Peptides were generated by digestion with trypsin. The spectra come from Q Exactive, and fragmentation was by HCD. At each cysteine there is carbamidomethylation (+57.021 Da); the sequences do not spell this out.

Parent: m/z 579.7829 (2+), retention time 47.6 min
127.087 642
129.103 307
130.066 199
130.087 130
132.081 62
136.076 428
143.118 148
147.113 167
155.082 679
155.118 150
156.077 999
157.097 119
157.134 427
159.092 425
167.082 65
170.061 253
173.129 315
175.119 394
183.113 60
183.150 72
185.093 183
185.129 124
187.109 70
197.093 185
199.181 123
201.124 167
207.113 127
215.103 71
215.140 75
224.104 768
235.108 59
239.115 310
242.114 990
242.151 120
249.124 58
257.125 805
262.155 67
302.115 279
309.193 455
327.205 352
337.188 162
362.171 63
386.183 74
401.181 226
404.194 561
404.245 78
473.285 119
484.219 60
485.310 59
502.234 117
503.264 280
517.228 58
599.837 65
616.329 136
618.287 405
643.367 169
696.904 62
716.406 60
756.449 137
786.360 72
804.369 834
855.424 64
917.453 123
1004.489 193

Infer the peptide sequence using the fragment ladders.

Given a precursor m/z of 579.7829 and a charge of 2+, the neutral mass equals 1157.551 Da.

y fragments, read from the C-terminus, starting with one water and one proton (19.018):
y1 156.077: +137.059 = H
y2 257.125: +101.048 = T
y3 404.194: +147.069 = F
y4 503.264: +99.070 = V
y5 618.287: +115.023 = D
y6 804.369: +186.082 = W
y7 917.453: +113.084 = L/I
y8 1004.489: +87.036 = S
Last y ion to MH+: 154.07 = tentatively G + P, order unknown

Reading from the N-terminal end, the b series starts at a proton (1.007):
b2 155.082: +154.075 = tentatively G + P, order unknown
b3 242.114: +87.032 = S

Partial sequence: [gap 154.075]SLWDVFTH. L = Leu or Ile.

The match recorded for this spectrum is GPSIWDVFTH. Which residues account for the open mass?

The gap of 154.075 is GP, calculated 154.074.
Total: 1157.551 Da calculated, 1157.551 Da from the precursor.

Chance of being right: 0.99
Peak labels:
a2 127.087
b2 155.082
y1 156.077
PS-CO internal 157.097
W immonium 159.092
PS-H2O internal 167.082
SI-CO internal 173.129
SI-H2O internal 183.113
PS internal 185.093
DV-CO internal 187.109
SI internal 201.124
DV internal 215.103
b3-H2O 224.104
y2-H2O 239.115
b3 242.114
FT internal 249.124
y2 257.125
WD internal 302.115
b4-H2O 337.188
DVF internal 362.171
y3-H2O 386.183
WDV internal 401.181
y3 404.194
SIWD internal 502.234
y4 503.264
y5 618.287
y6-H2O 786.360
y6 804.369
y7 917.453
y8 1004.489